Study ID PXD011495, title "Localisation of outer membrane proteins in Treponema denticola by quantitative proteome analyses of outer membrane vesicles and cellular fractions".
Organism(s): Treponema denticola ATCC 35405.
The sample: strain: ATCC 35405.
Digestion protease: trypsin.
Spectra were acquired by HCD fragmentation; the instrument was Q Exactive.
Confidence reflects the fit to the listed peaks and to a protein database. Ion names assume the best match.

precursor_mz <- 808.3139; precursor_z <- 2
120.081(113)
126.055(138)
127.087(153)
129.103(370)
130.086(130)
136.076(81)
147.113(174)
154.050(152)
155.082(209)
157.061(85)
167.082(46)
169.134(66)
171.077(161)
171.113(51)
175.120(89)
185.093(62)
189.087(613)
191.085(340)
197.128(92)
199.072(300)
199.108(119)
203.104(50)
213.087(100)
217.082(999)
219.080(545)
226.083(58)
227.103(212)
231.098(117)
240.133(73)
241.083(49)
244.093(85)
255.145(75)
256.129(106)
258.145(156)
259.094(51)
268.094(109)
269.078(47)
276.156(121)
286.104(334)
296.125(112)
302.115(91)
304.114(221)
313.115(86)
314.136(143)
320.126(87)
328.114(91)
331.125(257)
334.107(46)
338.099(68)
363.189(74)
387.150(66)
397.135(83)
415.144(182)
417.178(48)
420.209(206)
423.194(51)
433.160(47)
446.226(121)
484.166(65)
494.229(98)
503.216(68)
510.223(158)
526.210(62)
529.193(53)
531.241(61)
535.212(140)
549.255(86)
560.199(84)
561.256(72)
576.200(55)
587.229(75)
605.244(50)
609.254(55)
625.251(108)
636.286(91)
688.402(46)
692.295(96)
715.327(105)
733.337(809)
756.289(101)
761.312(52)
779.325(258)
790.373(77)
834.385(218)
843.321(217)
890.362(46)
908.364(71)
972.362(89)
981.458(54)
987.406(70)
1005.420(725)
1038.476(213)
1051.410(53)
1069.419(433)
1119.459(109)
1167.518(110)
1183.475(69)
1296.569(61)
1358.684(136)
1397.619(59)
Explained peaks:
- 147.113: y1
- 276.156: y2
- 423.194: y3
- 510.223: y4
- 625.251: y5
- 756.289: y6
- 843.321: y7
- 972.362: y8
- 1069.419: y9
- 535.212: y9++
- 217.082: b2
- 304.114: b3
- 433.160: b4
- 129.103: y1-H2O
- 130.086: y1-NH3
- 258.145: y2-H2O
- 446.226: y4-CH4SO
- 561.256: y5-CH4SO
- 692.295: y6-CH4SO
- 779.325: y7-CH4SO
- 908.364: y8-CH4SO
- 1005.420: y9-CH4SO
- 1051.410: y9-H2O
- 503.216: y9-CH4SO++
- 526.210: y9-H2O++
- 1119.459: y10-CH4SO
- 199.072: b2-H2O
- 286.104: b3-H2O
- 415.144: b4-H2O
- 529.193: b5-H2O
- 189.087: a2
- 296.125: PES-H2O internal
- 313.115: SEN-H2O internal
- 314.136: PES internal
- 331.125: SEN internal
- 334.107: SMD internal
- 560.199: PESMD internal
Putative peptide: SESENPESMDSM[+15.9949]EK, 0.80; or SESENPESM[+15.9949]DSMEK, 0.10
Localization is not certain.
Source protein: Lipoprotein (TDE_2390, Q73JM7)
Protein's organism: Treponema denticola